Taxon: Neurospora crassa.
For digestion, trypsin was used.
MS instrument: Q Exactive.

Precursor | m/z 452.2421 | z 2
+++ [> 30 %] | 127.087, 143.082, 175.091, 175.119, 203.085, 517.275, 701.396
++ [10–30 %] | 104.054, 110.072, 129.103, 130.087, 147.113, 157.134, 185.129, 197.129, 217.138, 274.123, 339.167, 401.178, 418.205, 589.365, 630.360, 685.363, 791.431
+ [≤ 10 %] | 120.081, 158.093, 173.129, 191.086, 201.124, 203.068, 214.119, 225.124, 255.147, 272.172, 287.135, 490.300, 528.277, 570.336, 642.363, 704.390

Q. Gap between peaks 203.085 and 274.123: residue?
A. A difference of 71.038 is observed; it matches alanine (A), residue mass 71.037.

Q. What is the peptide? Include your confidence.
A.
- AMAIVNER - almost certain, 99%

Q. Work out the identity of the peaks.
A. 104.05 is imm M; 157.13 is int(AI-CO); 158.09 is y_1-NH3; 175.09 is a_2; 175.12 is y_1; 185.13 is int(AI); 203.09 is b_2; 214.12 is int(VN); 274.12 is b_3; 287.14 is y_2-NH3; 401.18 is y_3-NH3; 418.21 is y_3; 517.28 is y_4; 630.36 is y_5; 701.40 is y_6

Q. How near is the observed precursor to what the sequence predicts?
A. With a calculated m/z of 452.2395, the error comes to +5.8 ppm.

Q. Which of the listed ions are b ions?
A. b2 and b3.

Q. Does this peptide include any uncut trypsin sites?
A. It has none.